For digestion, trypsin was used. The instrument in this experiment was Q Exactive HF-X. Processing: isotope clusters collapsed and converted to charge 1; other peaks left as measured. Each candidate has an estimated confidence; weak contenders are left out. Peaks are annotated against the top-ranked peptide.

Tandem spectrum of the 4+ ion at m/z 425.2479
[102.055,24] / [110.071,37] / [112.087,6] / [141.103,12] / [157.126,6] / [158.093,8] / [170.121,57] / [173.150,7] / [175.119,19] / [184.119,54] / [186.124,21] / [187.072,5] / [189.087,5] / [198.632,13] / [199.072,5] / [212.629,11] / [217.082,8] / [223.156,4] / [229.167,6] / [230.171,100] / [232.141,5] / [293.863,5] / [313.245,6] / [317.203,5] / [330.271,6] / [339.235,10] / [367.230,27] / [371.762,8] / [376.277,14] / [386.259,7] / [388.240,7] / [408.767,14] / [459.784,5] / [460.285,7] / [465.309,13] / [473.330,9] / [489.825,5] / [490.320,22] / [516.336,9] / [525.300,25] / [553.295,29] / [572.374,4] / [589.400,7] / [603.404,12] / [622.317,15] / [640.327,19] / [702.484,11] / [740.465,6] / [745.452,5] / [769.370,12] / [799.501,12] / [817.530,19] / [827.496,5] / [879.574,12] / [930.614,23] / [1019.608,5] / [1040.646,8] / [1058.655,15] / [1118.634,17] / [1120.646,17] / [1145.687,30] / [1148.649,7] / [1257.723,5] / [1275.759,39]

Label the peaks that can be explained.
175.119 is y1, 232.141 is y2, 589.400 is y3, 702.484 is y4, 408.767 is y5 2+, 465.309 is y6 2+, 1058.655 is y7, 1145.687 is y8, 367.230 is b1, 184.119 is b1 2+, 212.629 is b2 2+, 553.295 is b3, 640.327 is b4, 769.370 is b5, 158.093 is y1-NH3, 572.374 is y3-NH3, 799.501 is y5-NH3, 1040.646 is y7-H2O, 622.317 is b4-H2O, 339.235 is a1, 525.300 is a3, 187.072 is internal GE, 189.087 is internal ES-CO, 199.072 is internal ES-H2O, 217.082 is internal ES, 102.055 is immonium E, 110.071 is immonium H, 112.087 is immonium R-NH3, 230.171 is tag ion

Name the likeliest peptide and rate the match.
{"[+229.1629]-HGESELNLK[+229.1629]GR": 0.99}

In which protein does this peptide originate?
6-phosphofructo-2-kinase/fructose-2,6-bisphosphatase 4 (PFKFB4, Q16877), residues 257 to 267.